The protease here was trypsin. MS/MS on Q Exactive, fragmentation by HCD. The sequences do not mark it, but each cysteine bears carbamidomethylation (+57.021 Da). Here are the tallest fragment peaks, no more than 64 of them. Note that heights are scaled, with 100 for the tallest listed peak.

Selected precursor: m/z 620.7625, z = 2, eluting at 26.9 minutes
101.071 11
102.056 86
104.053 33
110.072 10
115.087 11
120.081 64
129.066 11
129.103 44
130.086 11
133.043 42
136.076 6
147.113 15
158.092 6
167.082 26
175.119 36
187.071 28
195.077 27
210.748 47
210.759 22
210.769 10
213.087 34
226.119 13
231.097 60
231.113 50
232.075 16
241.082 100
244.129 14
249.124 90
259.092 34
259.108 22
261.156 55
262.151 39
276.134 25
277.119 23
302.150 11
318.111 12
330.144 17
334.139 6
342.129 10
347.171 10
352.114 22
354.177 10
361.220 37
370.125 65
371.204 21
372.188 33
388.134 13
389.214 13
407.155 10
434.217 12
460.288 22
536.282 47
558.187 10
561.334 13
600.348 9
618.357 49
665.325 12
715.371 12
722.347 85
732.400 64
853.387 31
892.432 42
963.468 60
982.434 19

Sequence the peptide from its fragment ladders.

Neutral mass 1239.510 Da (precursor m/z 620.7625, 2+).

y ladder, starting at 19.018 for water plus a proton, read from the C-terminus:
y1 147.113: +128.095 = K
y2 261.156: +114.043 = N
y3 389.214: +128.058 = Q
y4 536.282: +147.068 = F
y5 665.325: +129.043 = E
y6 722.347: +57.022 = G
y7 853.387: +131.040 = M
y8 982.434: +129.047 = E
The gap from the last y ion to the whole peptide (MH+) is 258.08, which corresponds to possibly E + E

b series, N-terminal residue first, counted from a proton (1.007):
b2 259.092: +258.085 = possibly E + E
b3 388.134: +129.042 = E

These singly charged ions give only part of the sequence: {258.085}EMGEFQNK.

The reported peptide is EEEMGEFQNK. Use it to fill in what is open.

258.085: EE, 258.085 by calculation
Calculated mass 1239.508 Da; observed 1239.510 Da.

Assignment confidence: 0.99
Labelled peaks:
  147.113 y1
  261.156 y2
  389.214 y3
  536.282 y4
  665.325 y5
  722.347 y6
  853.387 y7
  982.434 y8
  259.092 b2
  388.134 b3
  129.103 y1-H2O
  130.086 y1-NH3
  244.129 y2-NH3
  371.204 y3-H2O
  372.188 y3-NH3
  241.082 b2-H2O
  370.125 b3-H2O
  558.187 b5-H2O
  102.056 a1
  231.097 a2
  187.071 int. GE
  249.124 int. EF-CO
  259.108 int. EF-H2O
  276.134 int. FQ
  277.119 int. EF
  318.111 int. EMG
  334.139 int. GEF
  101.071 immonium Q
  104.053 immonium M
  120.081 immonium F